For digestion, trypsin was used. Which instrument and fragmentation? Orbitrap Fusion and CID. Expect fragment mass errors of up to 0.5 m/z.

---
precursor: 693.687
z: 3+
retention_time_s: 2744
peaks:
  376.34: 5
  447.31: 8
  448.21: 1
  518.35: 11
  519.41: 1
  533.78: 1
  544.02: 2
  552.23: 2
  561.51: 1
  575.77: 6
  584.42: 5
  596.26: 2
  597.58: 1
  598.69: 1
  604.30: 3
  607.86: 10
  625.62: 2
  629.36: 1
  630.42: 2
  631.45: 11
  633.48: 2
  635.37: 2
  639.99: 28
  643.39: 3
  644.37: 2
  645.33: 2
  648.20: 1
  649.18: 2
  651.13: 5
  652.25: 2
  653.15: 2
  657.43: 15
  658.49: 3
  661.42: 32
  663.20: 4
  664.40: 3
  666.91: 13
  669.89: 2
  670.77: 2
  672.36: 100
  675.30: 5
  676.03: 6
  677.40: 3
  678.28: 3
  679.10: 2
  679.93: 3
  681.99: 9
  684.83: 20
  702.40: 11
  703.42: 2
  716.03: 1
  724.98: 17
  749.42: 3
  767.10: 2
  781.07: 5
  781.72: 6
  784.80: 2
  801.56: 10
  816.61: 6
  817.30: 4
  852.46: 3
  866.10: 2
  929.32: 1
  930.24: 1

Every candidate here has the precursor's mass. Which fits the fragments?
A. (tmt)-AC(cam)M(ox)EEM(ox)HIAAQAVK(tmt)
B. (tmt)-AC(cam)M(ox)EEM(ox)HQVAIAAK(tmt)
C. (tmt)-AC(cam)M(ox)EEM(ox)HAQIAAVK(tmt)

Selected: B, (tmt)-AC(cam)M(ox)EEM(ox)HQVAIAAK(tmt).

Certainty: confident, 99%
What each peak is:
mz,ion
376.34,y1+
447.31,y2+
448.21,y2+ isotope
518.35,y3+
519.41,y3+ isotope
575.77,b7++
631.45,y4+
639.99,b8++
672.36,y10++
702.40,y5+
703.42,y5+ isotope
724.98,b10++
801.56,y6+
852.46,b13++